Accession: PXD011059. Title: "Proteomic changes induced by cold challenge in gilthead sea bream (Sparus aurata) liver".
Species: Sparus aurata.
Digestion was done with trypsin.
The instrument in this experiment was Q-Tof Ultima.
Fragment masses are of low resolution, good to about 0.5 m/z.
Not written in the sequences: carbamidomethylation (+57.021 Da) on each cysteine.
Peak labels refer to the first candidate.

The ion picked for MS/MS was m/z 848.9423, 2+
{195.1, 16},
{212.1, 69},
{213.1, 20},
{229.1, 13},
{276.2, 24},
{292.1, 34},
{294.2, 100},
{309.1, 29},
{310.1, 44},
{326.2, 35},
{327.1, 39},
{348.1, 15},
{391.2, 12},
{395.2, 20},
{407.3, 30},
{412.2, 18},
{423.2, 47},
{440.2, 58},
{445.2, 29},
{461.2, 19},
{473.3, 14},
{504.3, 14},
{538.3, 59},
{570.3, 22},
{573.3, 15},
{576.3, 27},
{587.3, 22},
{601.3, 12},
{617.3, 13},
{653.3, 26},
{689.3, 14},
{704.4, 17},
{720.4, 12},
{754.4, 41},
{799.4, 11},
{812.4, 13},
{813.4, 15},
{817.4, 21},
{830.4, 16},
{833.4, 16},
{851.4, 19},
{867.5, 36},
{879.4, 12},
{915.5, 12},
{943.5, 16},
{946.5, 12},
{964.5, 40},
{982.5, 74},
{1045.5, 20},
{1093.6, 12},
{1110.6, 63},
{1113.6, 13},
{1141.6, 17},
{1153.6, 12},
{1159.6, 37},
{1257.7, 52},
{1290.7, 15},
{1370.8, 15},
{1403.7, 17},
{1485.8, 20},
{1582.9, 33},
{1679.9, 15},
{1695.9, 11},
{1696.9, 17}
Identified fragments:
y(2) +FK	294.2
y(3) +L	407.3
y(4) +M	538.3
y(5) +D	653.3
y(6) +T	754.4
y(7) +I	867.5
y(8) +D	982.5
y(9) +K	1110.6
y(10) +F	1257.7
y(11) +L	1370.8
y(12) +D	1485.8
y(13) +P	1582.9
b(2) +NP	212.1
b(3) +D	327.1
b(4) +L	440.2
b(5) +F	587.3
b(7) +KD	830.4
b(8) +I	943.5
b(10) +TD	1159.6
b(11) +M	1290.7
b(12) +L	1403.7
y(2)-18	276.2
y(9)-17	1093.6
b(2)-17	195.1
b(3)-18	309.1
b(3)-17	310.1
b(4)-17	423.2
b(5)-17	570.3
b(7)-18	812.4
b(7)-17	813.4
b(10)-18	1141.6
a(4)	412.2
a(8)	915.5
Candidate: NPDLFKDITDMLFK - 99%
Modified residues: none | Formula: C78H121N17O23S | Matched intensity: 67% | Backbone bonds with an ion: 12 of 13 | Protein match: Alpha-1,4 glucan phosphorylase (PYGL, A0A671WE08) | Stretches of unproven order: F13-K14